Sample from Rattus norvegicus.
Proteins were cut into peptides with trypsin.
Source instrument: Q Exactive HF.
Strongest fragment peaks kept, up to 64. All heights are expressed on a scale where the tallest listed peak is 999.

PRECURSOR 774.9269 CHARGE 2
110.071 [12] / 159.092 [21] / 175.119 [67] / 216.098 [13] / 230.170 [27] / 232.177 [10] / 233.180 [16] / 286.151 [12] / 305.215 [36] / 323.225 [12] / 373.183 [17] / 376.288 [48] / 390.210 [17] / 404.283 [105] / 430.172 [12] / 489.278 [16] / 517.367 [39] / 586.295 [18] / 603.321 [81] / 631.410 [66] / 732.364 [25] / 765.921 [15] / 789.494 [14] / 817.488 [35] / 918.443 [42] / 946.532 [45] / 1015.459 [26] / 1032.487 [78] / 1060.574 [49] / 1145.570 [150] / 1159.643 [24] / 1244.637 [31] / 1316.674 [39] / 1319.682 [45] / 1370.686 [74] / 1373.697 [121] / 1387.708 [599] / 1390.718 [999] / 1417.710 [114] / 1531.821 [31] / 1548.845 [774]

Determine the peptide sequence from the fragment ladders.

Precursor m/z = 774.9269, charge = 2+, neutral mass = 1547.839 Da.

Series: y; read from: C-terminus; start: water plus a proton (19.018):
y1 175.119: +156.101 = R
y3 390.210: +215.091 = a gap, perhaps N + T, or Q + S
y4 489.278: +99.068 = V
y5 603.321: +114.043 = N
y6 732.364: +129.043 = E
y7 918.443: +186.079 = W
y8 1032.487: +114.044 = N
y9 1145.570: +113.083 = L/I
Beyond the last y ion, up to the whole peptide (MH+): 403.28 = V with the terminal +304.21

Start at 1.007 (a proton) and follow the b series from the N-terminus:
b1 404.283: +403.276 = V with the terminal +304.21
b2 517.367: +113.084 = L/I
b3 631.410: +114.043 = N
b4 817.488: +186.078 = W
b5 946.532: +129.044 = E
b6 1060.574: +114.042 = N
b7 1159.643: +99.069 = V
Spacing between the final b ion and MH+ minus water: 371.19 = an unresolved gap

Putting the steps together: (+304.21)-VLNWENV<215.091>R. This is not a full sequence. Each L may be isoleucine.

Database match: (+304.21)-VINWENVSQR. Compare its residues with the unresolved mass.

- SQ: calculated 215.091, observed 215.091
The peptide's calculated mass is 1547.838 Da.

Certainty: 0.99
Fragment ions: imm. W (159.092), y1 (175.119), y2-NH3 (286.151), whole tag (305.215), y3-NH3 (373.183), a1 (376.288), y3 (390.210), b1 (404.283), int(NWE) (430.172), y4 (489.278), b2 (517.367), y5-NH3 (586.295), y5 (603.321), b3 (631.410), y6 (732.364), p-H2O^2 (765.921), a4 (789.494), b4 (817.488), y7 (918.443), b5 (946.532), y8-NH3 (1015.459), y8 (1032.487), b6 (1060.574), y9 (1145.570), b7 (1159.643), p (1548.845)